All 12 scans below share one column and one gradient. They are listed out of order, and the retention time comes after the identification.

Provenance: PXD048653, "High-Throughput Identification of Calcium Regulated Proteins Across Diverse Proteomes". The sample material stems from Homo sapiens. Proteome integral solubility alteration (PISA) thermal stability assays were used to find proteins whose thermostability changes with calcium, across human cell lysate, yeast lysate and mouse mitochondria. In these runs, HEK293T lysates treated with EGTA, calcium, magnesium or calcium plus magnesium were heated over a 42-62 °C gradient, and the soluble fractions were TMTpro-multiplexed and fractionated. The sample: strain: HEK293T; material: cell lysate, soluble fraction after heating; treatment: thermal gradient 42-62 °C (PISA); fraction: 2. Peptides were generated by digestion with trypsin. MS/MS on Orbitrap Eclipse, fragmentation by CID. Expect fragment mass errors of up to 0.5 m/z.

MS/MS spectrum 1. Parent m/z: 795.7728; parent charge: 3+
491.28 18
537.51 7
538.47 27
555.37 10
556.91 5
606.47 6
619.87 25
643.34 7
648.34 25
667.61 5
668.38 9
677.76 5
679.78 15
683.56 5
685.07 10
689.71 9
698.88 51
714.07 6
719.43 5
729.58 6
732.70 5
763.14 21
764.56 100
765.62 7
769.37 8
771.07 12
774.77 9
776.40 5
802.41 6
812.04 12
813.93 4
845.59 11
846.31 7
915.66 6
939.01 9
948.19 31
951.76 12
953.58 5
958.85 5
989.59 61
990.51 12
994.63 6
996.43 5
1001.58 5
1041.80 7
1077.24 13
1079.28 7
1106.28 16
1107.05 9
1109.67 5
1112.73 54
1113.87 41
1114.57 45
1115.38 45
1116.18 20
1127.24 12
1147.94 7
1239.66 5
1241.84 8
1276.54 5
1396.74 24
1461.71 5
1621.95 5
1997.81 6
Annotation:
b2 491.28
y2 538.47
b5++ 555.37
b6++ 619.87
b7++ 648.34
y3 667.61
b8++ 698.88
y4 764.56
y4 iso1 765.62
b12-H2O++ 915.66
y12-H2O++ 939.01
y12++ 948.19
y6 989.59
y6 iso1 990.51
b5 1109.67
b8 1396.74
b10 1621.95
First choice: (tmtpro)-ADGK(tmtpro)EEGTPQPESK(tmtpro), 99%
RT (min): 22.5

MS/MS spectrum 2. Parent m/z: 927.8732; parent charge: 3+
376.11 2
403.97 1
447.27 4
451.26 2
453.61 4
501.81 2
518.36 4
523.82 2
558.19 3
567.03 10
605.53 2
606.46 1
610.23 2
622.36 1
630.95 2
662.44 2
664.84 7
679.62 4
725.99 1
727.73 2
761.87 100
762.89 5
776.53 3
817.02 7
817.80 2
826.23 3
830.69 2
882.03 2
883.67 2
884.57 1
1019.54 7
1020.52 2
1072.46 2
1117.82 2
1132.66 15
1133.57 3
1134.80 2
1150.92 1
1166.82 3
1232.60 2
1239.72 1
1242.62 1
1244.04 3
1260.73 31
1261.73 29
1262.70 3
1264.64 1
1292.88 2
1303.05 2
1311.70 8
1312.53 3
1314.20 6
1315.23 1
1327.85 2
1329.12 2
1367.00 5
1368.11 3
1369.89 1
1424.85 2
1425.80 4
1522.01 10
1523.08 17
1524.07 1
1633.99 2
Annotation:
b2 447.27
y1 451.26
b3 518.36
b9++ 567.03
b5 662.44
b11++ 679.62
y8++ 761.87
y10++ 882.03
y2 883.67
b8 1019.54
b8 iso1 1020.52
y4 1117.82
b9 or y15++ 1132.66
b10 1260.73
b10 iso1 1261.73
y6 1327.85
y7 1424.85
y8 1522.01
First choice: (tmtpro)-AAASGNENIQPPPLAYK(tmtpro)K(tmtpro), 99%
RT (min): 70.4

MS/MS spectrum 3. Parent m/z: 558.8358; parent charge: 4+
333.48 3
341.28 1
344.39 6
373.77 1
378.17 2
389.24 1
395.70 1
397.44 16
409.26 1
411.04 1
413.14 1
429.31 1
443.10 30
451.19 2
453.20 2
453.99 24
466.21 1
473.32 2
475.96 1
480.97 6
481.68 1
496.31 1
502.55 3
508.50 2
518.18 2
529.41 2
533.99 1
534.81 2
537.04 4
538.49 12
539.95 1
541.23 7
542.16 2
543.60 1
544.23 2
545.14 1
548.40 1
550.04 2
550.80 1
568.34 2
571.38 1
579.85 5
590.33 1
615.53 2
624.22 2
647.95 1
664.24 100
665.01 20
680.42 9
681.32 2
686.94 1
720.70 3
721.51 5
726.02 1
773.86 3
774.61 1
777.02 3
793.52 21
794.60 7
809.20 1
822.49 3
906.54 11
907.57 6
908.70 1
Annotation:
b4++ 397.44
y10+++ 443.10
y1 451.19
b5++ 453.99
y7++ 544.23
y8++ 579.85
y10++ 664.24
b3 680.42
b3 iso1 681.32
y11++ 720.70
y12++ 777.02
b4 793.52
b4 iso1 794.60
b5 906.54
b5 iso1 907.57
First choice: (tmtpro)-EFVLLPAASELAHVK(tmtpro), 99%
RT (min): 152.2

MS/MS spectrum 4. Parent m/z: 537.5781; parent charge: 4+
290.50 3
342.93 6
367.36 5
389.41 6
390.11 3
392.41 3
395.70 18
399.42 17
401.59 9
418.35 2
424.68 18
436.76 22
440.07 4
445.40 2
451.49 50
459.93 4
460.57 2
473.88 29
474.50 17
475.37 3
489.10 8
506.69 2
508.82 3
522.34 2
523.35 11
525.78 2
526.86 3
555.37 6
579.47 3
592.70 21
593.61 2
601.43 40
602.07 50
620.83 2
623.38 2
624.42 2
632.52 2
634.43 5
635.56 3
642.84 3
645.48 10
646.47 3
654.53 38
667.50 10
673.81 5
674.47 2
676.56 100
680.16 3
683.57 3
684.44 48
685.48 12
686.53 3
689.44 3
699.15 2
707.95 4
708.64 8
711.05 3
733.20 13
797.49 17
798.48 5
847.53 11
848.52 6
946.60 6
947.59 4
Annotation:
y1 451.49
b7++ 473.88
y2 579.47
y8++ 601.43
b3 634.43
y11++ 707.95
b6 847.53
b6 iso1 848.52
b7 946.60
b7 iso1 947.59
First choice: (tmtpro)-TDIVGGVPIITPTQK(tmtpro), 99%
RT (min): 110.7

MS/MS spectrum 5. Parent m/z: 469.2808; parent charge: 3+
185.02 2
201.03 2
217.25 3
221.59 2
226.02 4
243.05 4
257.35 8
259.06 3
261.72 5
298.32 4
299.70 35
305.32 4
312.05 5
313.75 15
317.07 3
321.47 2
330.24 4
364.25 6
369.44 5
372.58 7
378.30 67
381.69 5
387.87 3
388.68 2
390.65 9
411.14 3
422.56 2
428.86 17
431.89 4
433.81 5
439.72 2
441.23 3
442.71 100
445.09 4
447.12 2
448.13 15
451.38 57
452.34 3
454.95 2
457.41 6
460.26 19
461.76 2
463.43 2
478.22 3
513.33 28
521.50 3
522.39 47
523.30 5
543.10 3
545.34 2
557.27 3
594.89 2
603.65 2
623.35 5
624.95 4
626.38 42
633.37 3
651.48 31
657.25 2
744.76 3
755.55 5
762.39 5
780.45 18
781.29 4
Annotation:
b2++ 257.35
b3++ 313.75
b4++ 378.30
y4++ 390.65
b5++ 442.71
y1 451.38
y1 iso1 452.34
b2 513.33
y2 522.39
y2 iso1 523.30
b3 626.38
y3 651.48
b4 755.55
y4 780.45
y4 iso1 781.29
First choice: (tmtpro)-HAIEEAK(tmtpro), 99%
RT (min): 15.2

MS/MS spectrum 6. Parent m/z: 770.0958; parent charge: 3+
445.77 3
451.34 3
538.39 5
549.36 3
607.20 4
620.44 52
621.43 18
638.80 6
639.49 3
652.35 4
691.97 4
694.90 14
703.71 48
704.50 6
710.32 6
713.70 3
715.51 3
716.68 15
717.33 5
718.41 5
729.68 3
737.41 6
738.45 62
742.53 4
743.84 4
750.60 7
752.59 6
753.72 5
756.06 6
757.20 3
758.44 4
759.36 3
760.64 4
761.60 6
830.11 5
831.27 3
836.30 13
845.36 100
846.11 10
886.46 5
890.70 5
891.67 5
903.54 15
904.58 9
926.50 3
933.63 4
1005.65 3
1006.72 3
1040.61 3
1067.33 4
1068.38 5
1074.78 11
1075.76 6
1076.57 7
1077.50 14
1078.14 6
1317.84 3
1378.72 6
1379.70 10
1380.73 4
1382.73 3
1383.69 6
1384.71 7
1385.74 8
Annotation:
b3 620.44
b3 iso1 621.43
b9++ 652.35
y9-NH3++ or y9-H2O++ 694.90
y9++ 703.71
b4 717.33
y12-H2O++ or y12-NH3++ 836.30
y12++ 845.36
y5 890.70
b6 903.54
b6 iso1 904.58
y6 1005.65
First choice: (tmtpro)-SLDPADERDDVLAK(tmtpro)R, 99%
RT (min): 52.2

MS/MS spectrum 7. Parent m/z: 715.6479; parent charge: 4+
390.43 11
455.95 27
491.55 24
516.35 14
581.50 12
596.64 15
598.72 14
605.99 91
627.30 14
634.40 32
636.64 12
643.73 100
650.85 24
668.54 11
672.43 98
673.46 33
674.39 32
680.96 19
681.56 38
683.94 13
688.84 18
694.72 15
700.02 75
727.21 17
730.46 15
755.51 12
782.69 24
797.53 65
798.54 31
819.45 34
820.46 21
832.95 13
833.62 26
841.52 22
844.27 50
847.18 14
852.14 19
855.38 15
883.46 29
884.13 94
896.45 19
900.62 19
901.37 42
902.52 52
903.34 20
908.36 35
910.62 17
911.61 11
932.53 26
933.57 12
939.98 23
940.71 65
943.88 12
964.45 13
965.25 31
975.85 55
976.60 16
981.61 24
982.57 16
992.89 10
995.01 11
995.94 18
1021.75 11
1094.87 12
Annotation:
b2 581.50
b13+++ 605.99
y16+++ 627.30
b14+++ 643.73
b3 668.54
y6 672.43
y6 iso1 673.46
b10++ 727.21
y13++ 782.69
b4 797.53
b4 iso1 798.54
y7 819.45
y7 iso1 820.46
y14++ 832.95
b12++ 844.27
y15++ 883.46
b13++ 908.36
b5 910.62
b5 iso1 911.61
y8 932.53
y8 iso1 933.57
y16++ 939.98
y17++ 975.85
b6 981.61
b6 iso1 982.57
b16++ or b7 1094.87
First choice: (tmtpro)-YISELAITTRPHQIIM(ox)PSAIER, 99%
RT (min): 100.0

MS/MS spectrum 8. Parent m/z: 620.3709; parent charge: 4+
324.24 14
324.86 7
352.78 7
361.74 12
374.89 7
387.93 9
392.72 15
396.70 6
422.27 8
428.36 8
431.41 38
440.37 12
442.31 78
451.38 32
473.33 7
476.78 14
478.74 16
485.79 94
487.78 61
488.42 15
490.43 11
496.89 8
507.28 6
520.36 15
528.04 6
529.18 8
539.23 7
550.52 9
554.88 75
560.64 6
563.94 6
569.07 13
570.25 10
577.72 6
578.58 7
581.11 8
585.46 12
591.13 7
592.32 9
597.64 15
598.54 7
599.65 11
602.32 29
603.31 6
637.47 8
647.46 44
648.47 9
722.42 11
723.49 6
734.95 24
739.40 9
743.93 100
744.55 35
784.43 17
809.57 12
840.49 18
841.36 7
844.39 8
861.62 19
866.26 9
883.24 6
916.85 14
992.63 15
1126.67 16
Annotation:
y3++ 324.24
y4++ 374.89
y5++ 431.41
y1 451.38
b2-H2O 473.33
y2 550.52
y3 647.46
y3 iso1 648.47
y11-H2O++ 734.95
y11++ or b12-H2O++ 743.93
b13++ 809.57
y5 861.62
b14++ 866.26
b15++ 916.85
b7 992.63
First choice: (tmtpro)-SVSTLSLPESQALLTPVK(tmtpro), 99%
RT (min): 137.9

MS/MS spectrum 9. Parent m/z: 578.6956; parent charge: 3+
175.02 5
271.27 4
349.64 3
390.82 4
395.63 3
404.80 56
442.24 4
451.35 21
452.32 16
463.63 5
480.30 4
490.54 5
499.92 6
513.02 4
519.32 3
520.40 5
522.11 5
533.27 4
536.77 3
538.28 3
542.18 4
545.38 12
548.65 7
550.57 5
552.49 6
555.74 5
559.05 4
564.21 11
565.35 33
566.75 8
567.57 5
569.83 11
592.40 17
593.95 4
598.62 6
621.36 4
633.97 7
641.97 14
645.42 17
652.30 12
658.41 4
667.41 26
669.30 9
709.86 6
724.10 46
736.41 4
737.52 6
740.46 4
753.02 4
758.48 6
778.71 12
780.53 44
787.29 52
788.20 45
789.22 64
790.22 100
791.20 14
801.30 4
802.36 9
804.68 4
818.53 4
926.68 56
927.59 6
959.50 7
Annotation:
b4++ 404.80
b7++ 545.38
b2 565.35
b8++ 593.95
y11++ 641.97
y5 645.42
b3 652.30
b9++ 667.41
b10++ 724.10
y6 758.48
b11++ 780.53
y8 926.68
y8 iso1 927.59
First choice: (tmtpro)-FLSRPALPFILR, 99%
RT (min): 146.6

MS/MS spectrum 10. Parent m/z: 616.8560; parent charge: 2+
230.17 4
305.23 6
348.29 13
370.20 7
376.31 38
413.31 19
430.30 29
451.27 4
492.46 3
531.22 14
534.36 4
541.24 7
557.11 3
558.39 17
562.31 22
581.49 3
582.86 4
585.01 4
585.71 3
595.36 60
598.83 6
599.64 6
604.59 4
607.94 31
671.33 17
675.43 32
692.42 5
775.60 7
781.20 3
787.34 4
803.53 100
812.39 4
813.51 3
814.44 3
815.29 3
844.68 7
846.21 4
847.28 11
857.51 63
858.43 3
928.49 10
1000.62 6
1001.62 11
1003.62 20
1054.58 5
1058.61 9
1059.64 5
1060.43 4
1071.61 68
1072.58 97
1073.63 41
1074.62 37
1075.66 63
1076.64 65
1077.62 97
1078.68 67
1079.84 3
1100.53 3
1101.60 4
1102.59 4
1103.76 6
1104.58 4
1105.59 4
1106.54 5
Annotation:
a1 348.29
b1 376.31
y4-NH3 413.31
y4 430.30
a2 534.36
y5-NH3 541.24
y5 558.39
b2 562.31
parent-H2O++ 607.94
y6 671.33
b3 675.43
b4 803.53
y7 857.51
y7 iso1 858.43
b6 1001.62
b7 1058.61
b7 iso1 1059.64
First choice: (tmtpro)-AWLQPTGR, 99%
RT (min): 45.7

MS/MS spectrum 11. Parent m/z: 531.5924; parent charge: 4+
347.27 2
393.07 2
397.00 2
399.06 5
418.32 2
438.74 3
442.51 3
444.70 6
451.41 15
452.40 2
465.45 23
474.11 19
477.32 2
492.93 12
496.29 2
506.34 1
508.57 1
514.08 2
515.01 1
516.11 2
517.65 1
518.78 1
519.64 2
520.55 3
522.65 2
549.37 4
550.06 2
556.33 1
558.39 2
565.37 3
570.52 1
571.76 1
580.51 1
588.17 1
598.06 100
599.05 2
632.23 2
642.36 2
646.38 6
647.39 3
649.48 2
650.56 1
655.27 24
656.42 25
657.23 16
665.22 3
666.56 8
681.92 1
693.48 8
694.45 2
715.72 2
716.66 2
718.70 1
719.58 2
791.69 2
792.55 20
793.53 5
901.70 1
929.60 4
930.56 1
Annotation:
y2++ 442.51
y1 451.41
b5++ 465.45
y3++ 492.93
b2 565.37
y5++ 598.06
y6++ 666.56
b3 693.48
b3 iso1 694.45
b4 792.55
b4 iso1 793.53
b5 929.60
b5 iso1 930.56
First choice: (tmtpro)-FIQVHPITK(tmtpro)K(tmtpro), 99%
RT (min): 65.6

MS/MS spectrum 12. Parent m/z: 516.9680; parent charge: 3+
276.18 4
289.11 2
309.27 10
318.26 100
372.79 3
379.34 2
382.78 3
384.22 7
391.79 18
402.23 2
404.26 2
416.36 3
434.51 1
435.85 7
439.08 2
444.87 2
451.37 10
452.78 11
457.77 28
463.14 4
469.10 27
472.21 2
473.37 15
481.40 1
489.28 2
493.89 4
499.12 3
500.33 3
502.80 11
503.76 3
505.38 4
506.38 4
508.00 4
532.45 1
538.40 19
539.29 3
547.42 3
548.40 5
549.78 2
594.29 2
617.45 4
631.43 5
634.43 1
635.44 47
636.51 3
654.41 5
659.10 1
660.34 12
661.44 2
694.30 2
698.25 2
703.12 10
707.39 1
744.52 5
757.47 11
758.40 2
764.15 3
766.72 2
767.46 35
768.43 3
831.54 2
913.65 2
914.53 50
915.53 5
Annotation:
y3++ 318.26
b4++ 384.22
y4++ 391.79
y1 451.37
b5++ 457.77
y2 538.40
y3-H2O 617.45
y3 635.44
y3 iso1 636.51
b3 654.41
b4 767.46
b4 iso1 768.43
b5 914.53
b5 iso1 915.53
First choice: (tmtpro)-YADIFPSK(tmtpro), 99%
RT (min): 85.7